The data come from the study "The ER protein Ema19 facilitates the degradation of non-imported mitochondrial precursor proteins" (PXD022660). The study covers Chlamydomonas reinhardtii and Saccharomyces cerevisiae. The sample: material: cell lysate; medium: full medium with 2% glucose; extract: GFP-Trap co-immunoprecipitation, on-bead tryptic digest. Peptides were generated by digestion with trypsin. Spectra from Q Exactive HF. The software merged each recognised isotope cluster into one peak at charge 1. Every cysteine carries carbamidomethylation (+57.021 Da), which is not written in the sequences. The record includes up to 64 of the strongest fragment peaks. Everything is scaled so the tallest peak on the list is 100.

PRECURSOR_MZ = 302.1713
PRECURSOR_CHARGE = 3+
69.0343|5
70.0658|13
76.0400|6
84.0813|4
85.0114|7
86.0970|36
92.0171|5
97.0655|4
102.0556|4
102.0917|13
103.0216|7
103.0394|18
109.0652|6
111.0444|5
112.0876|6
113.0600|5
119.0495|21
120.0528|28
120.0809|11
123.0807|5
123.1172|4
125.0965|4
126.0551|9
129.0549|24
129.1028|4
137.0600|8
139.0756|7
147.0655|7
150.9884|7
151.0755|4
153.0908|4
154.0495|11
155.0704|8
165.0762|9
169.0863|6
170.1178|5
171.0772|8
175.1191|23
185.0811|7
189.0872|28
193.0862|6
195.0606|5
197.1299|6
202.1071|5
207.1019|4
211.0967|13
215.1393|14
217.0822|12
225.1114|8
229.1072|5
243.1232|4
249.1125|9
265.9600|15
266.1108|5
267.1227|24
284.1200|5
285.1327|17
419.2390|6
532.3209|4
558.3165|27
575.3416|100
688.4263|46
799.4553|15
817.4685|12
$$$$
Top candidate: SEIPFRR
Conf.: 0.95
Mods: none | Calculated mass: 903.4926 Da | Error: -0.6 ppm | Cleavages seen: 4 of 6 | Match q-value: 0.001 | Measured neutral mass: 903.492 Da | Order taken from the database: P4-R6
Identified fragments: y1 +R (175.1191) | y4 +PFR (575.3416) | y5 +I (688.4263) | y6 +E (817.4685) | b2 +SE (217.0822) | y4-NH3 (558.3165) | y6-H2O (799.4553) | a2 (189.0872) | Imm-P (70.0658) | Imm-L/I (86.0970) | Imm-E (102.0556) | Imm-R-NH3 (112.0876) | Imm-F (120.0809)